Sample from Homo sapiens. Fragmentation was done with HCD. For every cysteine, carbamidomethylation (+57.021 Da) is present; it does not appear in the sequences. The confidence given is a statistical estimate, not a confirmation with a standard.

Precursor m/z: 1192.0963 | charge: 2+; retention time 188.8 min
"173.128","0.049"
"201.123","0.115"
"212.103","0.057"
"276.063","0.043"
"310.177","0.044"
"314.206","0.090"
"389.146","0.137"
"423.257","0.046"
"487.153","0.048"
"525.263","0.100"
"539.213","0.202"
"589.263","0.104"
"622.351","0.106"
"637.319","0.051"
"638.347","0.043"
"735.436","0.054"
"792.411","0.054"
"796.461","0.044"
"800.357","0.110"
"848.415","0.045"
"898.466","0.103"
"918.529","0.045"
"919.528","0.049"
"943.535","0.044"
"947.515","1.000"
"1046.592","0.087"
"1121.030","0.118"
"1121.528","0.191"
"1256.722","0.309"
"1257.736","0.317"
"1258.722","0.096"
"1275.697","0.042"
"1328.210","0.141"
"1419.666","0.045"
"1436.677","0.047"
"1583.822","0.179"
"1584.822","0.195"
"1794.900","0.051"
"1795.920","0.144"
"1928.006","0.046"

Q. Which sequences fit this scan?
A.
1. SLLCDPNPDDPLVPDIAQIYK	99%

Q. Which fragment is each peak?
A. y8+ (947.515); y11+ isotope (1257.736); y11+ (1256.722); y14+ isotope (1584.822); y14+ (1583.822); internal-LCD (389.146); b2+ (201.123); b7+ (800.357); y5+ (622.351); b5+ (589.263); internal-PDIAQ (525.263); b3+ (314.206); y9+ (1046.592); internal-PN (212.103); y6+ (735.436); y14++ (792.411); internal-PDDPLV (637.319); y16+ (1794.900); a2+ (173.128); b13+ (1436.677); y3+ (423.257); y2+ (310.177); internal-CD (276.063); internal-PDIAQI (638.347)

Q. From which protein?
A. Ubiquitin-conjugating enzyme E2 D1 (UBE2D1, P51668), residues 108 to 128.

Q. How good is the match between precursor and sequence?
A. The mass error is +0.1 ppm, as the calculated m/z is 1192.0961.

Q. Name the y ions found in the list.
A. y2, y3, y5, y6, y8, y9, y11, y14 and y16.

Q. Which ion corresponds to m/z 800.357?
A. The peak at m/z 800.357 comes from b7+, that is, the first 7 residues (SLLCDPN), charge 1+.